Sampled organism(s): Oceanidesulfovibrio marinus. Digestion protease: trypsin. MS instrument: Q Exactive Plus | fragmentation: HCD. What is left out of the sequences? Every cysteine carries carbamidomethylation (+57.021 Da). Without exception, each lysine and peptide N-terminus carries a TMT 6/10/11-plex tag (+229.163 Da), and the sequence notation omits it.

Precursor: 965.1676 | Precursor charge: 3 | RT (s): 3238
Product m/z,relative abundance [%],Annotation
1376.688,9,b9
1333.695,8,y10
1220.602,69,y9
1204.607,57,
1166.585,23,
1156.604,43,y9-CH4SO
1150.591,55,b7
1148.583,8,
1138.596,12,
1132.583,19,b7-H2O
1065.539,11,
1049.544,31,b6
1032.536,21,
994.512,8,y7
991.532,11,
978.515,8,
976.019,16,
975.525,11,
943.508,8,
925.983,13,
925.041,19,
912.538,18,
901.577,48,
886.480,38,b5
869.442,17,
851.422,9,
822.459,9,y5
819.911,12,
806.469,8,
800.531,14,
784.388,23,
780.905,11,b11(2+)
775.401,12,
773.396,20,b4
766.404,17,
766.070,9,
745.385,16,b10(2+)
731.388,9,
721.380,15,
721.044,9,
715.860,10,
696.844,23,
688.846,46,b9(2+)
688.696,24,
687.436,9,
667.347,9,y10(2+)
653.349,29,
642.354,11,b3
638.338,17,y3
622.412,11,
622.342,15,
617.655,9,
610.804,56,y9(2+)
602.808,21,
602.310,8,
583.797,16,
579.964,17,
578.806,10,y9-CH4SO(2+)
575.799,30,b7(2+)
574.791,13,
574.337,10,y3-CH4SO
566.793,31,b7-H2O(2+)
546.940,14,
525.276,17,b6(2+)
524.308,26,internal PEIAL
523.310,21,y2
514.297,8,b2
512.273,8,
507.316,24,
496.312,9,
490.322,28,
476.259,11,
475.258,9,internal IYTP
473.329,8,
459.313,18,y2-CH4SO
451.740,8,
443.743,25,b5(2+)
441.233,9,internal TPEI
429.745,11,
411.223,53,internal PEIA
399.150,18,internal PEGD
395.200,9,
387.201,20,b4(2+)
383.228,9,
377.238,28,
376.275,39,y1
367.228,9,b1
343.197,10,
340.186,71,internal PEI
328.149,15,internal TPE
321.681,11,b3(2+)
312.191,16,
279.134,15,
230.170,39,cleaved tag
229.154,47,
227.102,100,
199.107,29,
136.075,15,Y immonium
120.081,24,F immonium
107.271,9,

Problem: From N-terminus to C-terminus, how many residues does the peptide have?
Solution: It contains 21 residues.

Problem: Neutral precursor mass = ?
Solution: The value is 2892.481 Da, the product of (m/z − 1.00728) and 3.

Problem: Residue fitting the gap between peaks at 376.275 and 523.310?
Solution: The two peaks differ by 147.035; this matches methionine (M) with oxidation, residue mass 147.035.

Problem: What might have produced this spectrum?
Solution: HFQMIYTPEIALPEGDALDM(ox)K (almost certain)

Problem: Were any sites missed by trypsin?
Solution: Zero.

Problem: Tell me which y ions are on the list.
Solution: y1, y2, y3, y5, y7, y9 and y10.

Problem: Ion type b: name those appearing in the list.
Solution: b1, b2, b3, b4, b5, b6, b7, b9, b10 and b11.